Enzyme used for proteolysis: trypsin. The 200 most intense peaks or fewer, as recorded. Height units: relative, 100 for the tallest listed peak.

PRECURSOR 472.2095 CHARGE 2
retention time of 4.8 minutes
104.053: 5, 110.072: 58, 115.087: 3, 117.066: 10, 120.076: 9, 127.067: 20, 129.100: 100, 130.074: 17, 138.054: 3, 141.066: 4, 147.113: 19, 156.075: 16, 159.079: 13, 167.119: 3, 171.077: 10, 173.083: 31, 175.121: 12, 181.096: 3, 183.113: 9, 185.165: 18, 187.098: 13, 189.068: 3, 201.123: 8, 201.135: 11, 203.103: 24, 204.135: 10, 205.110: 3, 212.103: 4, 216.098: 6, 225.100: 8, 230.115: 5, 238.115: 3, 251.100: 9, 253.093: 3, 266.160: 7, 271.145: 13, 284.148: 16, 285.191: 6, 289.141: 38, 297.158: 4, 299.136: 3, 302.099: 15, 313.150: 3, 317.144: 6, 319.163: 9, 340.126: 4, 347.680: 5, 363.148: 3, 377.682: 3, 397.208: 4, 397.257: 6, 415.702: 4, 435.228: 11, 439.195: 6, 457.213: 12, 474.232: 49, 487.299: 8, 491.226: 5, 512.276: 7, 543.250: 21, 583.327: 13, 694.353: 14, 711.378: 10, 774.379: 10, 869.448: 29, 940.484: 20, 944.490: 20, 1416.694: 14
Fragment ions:
mz,ion
110.072,immonium H
543.250,y5
147.113,y1
302.099,b3
204.135,y2
319.163,y3
439.195,y4-NH3
313.150,y6-NH3^2
Interpretation: DGEVSHDGK, moderate
Observed mass: 942.404 Da